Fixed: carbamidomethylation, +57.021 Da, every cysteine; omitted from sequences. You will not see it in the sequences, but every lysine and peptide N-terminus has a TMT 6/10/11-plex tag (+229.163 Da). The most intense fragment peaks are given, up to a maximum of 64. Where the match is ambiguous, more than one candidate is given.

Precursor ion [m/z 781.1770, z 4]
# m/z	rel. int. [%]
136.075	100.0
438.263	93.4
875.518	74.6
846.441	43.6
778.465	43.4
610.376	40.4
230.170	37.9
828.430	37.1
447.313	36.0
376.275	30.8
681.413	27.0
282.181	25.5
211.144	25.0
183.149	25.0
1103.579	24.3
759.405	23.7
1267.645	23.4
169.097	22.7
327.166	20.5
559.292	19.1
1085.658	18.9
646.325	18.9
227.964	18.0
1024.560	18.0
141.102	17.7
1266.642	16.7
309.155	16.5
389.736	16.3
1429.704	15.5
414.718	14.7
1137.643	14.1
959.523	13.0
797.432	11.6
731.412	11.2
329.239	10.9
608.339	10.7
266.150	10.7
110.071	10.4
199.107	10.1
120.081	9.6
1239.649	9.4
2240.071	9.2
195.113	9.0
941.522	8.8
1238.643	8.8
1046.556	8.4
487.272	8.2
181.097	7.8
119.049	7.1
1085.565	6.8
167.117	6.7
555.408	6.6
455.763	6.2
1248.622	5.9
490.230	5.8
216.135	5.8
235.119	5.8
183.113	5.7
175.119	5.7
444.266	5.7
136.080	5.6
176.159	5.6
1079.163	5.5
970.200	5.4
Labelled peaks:
376.275 → y1 +K
447.313 → y2 +A
610.376 → y3 +Y
681.413 → y4 +A
778.465 → y5 +P
389.736 → y5²⁺
875.518 → y6 +P
438.263 → y6²⁺
1085.658 → y8 +PL
329.239 → b1 +V
444.266 → b2 +D
559.292 → b3 +D
646.325 → b4 +S
759.405 → b5 +L
846.441 → b6 +S
959.523 → b7 +I
1046.556 → b8 +S
1103.579 → b9 +G
1266.642 → b10 +Y
1429.704 → b11 +Y
828.430 → b6-H2O
941.522 → b7-H2O
1085.565 → b9-H2O
1248.622 → b10-H2O
731.412 → a5
1238.643 → a10
141.102 → int(AP-CO)
167.117 → int(PP-CO)
169.097 → int(AP)
181.097 → int(PT-H2O)
183.149 → int(PL-CO)
195.113 → int(PP)
199.107 → int(PT)
211.144 → int(PL)
266.150 → int(PPA)
282.181 → int(PLA)
309.155 → int(PTQ-H2O)
327.166 → int(PTQ)
490.230 → int(YPTQ)
608.339 → int(PTQPLA)
136.075 → immonium Y
230.170 → intact tag
1239.649 → a10 13C
1267.645 → b10 13C
Best hit: VDDSLSISGYYPTQPLAPLPPAYAK
Posterior probability: 0.99
Modifications: only the fixed ones
Calculated monoisotopic mass: 3120.6789 Da
Mass error: -0.0 ppm
Explained intensity: 85%
Organism: Drosophila melanogaster
Neutral mass: 3120.679 Da

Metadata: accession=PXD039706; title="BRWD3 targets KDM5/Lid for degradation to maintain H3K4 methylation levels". The sample was sourced from Drosophila melanogaster. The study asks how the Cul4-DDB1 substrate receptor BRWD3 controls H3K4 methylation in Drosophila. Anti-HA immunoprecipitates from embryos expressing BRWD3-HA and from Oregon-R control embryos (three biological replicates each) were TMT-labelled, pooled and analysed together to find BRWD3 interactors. Sample conditions: material: embryos; time: 18-24 h after egg laying; extract: anti-HA immunoprecipitation; mixed conditions: BRWD3-HA IP and Oregon-R control IP, 3 replicates each. Digestion protease: trypsin. Acquired on Orbitrap Fusion with HCD.